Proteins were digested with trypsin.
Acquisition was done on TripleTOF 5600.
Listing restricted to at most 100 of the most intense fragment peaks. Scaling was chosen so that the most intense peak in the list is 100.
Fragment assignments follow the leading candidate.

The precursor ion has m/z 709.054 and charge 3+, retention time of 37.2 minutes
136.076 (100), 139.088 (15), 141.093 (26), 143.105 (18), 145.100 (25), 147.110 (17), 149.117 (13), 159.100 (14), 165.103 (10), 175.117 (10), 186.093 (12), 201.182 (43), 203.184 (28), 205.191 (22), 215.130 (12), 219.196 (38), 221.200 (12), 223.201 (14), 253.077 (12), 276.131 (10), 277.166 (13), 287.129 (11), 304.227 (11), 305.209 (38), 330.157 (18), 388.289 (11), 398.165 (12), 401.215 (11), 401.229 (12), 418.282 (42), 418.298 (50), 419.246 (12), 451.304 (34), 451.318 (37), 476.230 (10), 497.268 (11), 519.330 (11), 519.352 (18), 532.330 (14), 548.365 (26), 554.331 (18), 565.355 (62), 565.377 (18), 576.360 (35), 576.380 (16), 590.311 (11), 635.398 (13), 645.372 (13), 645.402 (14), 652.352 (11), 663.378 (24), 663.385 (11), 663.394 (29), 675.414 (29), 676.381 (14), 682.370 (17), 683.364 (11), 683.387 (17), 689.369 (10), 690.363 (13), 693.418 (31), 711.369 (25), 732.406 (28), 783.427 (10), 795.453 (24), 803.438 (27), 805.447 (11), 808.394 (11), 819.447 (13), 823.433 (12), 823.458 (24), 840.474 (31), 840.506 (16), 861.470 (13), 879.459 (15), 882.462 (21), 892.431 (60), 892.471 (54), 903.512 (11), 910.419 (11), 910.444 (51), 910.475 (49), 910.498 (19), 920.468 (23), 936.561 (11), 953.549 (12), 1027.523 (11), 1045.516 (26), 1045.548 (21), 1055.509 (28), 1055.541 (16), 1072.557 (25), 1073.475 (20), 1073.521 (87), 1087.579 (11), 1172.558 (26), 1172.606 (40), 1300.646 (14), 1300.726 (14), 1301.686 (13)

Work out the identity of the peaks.
y1	451.318
y2	565.355
y3	693.418
y4	840.474
b1	418.298
b2	519.352
b3	576.360
b4	663.394
b5	823.433
b6	910.475
b7	1073.521
b8	1172.606
y3-NH3	676.381
y4-NH3	823.458
y5-NH3	936.561
b7-H2O	1055.509
a3	548.365
a4	635.398
a6	882.462
Y immonium	136.076

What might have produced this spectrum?
(+304.21)-LTGSC(+57.02)SYVLFQNK(+304.21)
Estimated probability: 0.99